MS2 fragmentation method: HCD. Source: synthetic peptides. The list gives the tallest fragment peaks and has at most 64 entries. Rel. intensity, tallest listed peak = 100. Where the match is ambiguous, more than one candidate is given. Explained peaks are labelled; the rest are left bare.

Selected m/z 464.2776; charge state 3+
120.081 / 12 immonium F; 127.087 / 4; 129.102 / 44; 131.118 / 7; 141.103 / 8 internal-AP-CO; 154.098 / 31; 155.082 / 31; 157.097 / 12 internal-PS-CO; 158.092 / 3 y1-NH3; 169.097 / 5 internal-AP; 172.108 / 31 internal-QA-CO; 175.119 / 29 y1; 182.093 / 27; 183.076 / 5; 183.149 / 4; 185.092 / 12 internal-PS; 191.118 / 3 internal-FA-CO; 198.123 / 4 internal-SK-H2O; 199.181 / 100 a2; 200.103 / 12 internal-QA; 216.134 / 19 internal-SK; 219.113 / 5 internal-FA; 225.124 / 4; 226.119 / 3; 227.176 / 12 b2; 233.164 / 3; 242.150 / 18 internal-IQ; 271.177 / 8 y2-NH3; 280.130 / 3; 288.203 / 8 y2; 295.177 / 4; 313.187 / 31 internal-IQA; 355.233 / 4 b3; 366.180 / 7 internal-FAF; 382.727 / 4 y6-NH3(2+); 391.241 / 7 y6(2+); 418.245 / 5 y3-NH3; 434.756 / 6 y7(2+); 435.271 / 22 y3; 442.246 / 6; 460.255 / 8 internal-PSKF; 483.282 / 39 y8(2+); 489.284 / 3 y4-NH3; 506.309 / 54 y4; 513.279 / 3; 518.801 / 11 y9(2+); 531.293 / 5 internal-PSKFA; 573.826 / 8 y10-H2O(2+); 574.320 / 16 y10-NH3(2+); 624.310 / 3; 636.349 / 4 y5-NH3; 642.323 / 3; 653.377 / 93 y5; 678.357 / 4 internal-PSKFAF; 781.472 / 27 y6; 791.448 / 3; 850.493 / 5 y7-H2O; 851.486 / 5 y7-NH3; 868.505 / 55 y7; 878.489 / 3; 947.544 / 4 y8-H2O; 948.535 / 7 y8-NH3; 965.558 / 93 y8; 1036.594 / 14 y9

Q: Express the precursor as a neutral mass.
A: By the relation M = (m/z − 1.00728) × 3, M is 1389.811 Da.

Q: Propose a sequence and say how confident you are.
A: LIQAPSKFAFLR
Assignment confidence: 0.99

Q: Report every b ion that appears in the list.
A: b2 and b3.